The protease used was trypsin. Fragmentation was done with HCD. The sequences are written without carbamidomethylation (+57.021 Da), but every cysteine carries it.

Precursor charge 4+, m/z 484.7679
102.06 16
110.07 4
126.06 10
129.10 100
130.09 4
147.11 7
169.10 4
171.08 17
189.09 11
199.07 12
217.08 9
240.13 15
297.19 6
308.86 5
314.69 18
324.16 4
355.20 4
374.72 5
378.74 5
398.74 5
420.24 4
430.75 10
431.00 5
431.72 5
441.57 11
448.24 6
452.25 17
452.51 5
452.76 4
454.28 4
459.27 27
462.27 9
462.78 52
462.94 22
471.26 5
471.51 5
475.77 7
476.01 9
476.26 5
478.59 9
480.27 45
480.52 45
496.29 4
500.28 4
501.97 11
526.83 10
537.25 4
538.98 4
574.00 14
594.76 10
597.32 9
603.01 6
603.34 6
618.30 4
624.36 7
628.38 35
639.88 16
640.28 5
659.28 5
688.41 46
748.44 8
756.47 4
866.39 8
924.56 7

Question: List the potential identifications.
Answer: ESSEKPPEKPAKPERVK, probability 99%

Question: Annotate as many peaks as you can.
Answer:
129.10,y1-H2O
462.78,y8(2+)
688.41,y12(2+)
480.27,parent-H2O(4+)
480.52,parent-NH3(4+)
628.38,y5
459.27,y12(3+)
314.69,y5(2+)
452.25,int(EKPP)
639.88,y11(2+)
102.06,a1
574.00,y15(3+)
199.07,b2-H2O
189.09,a2
501.97,y13(3+)
526.83,y9(2+)
430.75,y15(4+)
597.32,b16(3+)
217.08,b2
866.39,b8-H2O
924.56,y8
147.11,y1
297.19,int(KPA)
452.51,y16(4+)
308.86,y8(3+)
378.74,y6(2+)
431.00,y15(4+) isotope
324.16,int(PPE)
130.09,y1-NH3
452.76,y16(4+) isotope
355.20,int(EKP)
169.10,int(PA)
454.28,y8-NH3(2+)
756.47,y6